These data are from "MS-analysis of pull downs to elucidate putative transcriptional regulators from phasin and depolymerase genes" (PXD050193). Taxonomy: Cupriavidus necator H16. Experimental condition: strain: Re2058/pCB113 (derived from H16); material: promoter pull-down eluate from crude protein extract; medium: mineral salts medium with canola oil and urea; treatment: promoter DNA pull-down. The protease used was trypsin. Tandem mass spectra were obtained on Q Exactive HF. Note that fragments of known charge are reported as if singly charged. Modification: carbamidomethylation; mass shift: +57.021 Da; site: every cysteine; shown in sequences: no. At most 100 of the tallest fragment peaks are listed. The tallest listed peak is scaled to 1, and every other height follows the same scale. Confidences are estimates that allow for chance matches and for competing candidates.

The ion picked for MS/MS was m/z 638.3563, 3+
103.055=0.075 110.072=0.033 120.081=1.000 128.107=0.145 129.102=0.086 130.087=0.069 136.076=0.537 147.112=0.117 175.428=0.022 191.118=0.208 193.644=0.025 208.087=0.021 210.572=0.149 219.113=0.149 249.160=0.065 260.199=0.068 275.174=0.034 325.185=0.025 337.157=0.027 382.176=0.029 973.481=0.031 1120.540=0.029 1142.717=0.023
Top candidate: FAYLDPLNHLQVELLK [0.90]
Calculated mass: 1912.0458 Da
Share of listed intensity explained: 78%
Cleavages seen: 4 of 15
Protein: Phosphoenolpyruvate carboxylase (ppc, Q0K7M4)
Species: Cupriavidus necator
Peaks accounted for:
F immonium	120.081
Y immonium	136.076
a(2)	191.118
b(2)	219.113
y(1)	147.112
y(1)-H2O	129.102
y(1)-NH3	130.087
y(2)	260.199
H immonium	110.072
b(3)	382.176
internal PLN	325.185